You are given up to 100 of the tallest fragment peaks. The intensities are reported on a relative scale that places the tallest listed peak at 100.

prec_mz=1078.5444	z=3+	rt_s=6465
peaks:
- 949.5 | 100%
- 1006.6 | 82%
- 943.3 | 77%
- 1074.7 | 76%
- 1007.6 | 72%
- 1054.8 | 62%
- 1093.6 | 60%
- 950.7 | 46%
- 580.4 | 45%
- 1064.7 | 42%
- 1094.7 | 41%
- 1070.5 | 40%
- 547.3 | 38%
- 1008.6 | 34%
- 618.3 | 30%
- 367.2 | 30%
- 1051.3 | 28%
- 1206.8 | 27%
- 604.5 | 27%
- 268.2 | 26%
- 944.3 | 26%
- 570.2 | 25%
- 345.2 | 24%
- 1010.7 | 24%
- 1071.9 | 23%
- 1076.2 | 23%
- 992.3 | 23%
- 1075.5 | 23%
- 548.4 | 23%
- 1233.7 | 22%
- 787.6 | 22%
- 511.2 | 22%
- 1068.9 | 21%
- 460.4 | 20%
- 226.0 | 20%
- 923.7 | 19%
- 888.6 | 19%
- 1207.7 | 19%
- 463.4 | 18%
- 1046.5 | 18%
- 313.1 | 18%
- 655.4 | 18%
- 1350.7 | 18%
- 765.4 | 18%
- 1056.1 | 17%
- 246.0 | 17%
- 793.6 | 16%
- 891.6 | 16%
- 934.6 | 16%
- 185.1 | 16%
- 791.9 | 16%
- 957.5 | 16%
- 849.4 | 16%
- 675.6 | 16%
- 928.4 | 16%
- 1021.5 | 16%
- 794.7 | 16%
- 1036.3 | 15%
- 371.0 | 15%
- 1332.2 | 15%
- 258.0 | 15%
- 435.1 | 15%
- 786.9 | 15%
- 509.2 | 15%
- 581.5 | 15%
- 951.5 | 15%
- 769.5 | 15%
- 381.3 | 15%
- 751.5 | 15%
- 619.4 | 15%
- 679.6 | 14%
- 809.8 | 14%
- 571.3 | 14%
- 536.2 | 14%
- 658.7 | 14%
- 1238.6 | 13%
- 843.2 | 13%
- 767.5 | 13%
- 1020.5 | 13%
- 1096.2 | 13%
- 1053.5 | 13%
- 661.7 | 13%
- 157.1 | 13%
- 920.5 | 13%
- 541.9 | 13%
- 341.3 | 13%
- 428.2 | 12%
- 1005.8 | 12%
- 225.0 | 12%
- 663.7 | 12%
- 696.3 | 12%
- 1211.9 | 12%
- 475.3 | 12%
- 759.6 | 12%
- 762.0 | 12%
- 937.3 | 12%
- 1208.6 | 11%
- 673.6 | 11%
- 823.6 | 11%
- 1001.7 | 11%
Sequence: GSDAFMSAVAAEVLPAGSPVAVLSGPSFASDVAR, probability 90%
Calculated monoisotopic mass: 3232.6074 Da
Bonds covered: 12 of 33
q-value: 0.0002
Protein: Glycerol-3-phosphate dehydrogenase [NAD(P)+] (gpsA, A0AAX3WHC7)
Protein's organism: Methylorubrum extorquens
Stretches of unproven order: G1-S7, V9-L14, P15-V22, P26-S27, V32-R34
Identified fragments:
m/z 313.1: b4-H2O
m/z 345.2: y3
m/z 460.4: y4
m/z 547.3: y5
m/z 618.3: y6
m/z 619.4: y6 M+1
m/z 696.3: b7
m/z 765.4: y7
m/z 767.5: b8
m/z 943.3: y20++
m/z 949.5: y9
m/z 1006.6: y10
m/z 1093.6: y11
m/z 1094.7: y11 M+1
m/z 1206.8: y12
m/z 1207.7: y12 M+1

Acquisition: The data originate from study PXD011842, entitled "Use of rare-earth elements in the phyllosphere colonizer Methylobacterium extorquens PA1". The sample derives from Methylorubrum extorquens PA1. Sample details: strain: PA1; material: bacterial cells. Proteolysis was carried out with trypsin. Instrument: Orbitrap Fusion, HCD. Fragment tolerance: 0.5 m/z.